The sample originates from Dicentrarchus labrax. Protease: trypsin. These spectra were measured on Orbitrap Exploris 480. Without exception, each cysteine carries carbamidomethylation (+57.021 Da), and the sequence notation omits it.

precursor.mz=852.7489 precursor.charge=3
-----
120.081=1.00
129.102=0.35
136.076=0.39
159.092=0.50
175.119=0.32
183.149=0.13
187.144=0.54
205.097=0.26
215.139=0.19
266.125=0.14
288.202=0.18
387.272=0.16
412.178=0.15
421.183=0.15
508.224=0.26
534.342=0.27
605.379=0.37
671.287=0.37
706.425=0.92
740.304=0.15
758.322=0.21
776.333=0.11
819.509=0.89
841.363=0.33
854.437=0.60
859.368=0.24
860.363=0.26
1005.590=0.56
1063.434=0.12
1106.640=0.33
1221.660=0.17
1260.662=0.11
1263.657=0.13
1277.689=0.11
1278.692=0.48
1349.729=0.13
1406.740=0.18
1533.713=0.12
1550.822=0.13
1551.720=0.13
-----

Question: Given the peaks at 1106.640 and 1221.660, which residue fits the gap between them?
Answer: That is a gap of 115.020, so it matches asparagine (N) with deamidation (residue mass 115.027).

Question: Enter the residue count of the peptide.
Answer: Number of residues: 24.

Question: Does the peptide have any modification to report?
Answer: Modified: yes (deamidation on N15).

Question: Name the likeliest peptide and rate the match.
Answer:
  HQNGAYSTFGSGAGN[+0.9840]TWLTAFVLR: 99%

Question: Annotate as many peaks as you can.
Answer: immonium F (120.081); y6 (706.425); y7 (819.509); y8 (1005.590); int. LT-CO (187.144); immonium W (159.092); y11 (1278.692); immonium Y (136.076); b6 (671.287); y5 (605.379); b8-H2O (841.363); y9 (1106.640); y1 (175.119); y4 (534.342); b17-H2O 2+ (860.363); b5 (508.224); int. FG (205.097); b8 (859.368); b7 (758.322); int. LT (215.139); y13 (1406.740); y2 (288.202); y10 (1221.660); y3 (387.272); b8-H2O 2+ (421.183); b7-H2O (740.304); b2 (266.125); y15 (1550.822); y12 (1349.729); b16 2+ (776.333); y11-H2O (1260.662)

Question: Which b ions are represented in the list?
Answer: b2, b5, b6, b7, b8 and b16.

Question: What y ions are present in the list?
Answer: y1, y2, y3, y4, y5, y6, y7, y8, y9, y10, y11, y12, y13 and y15.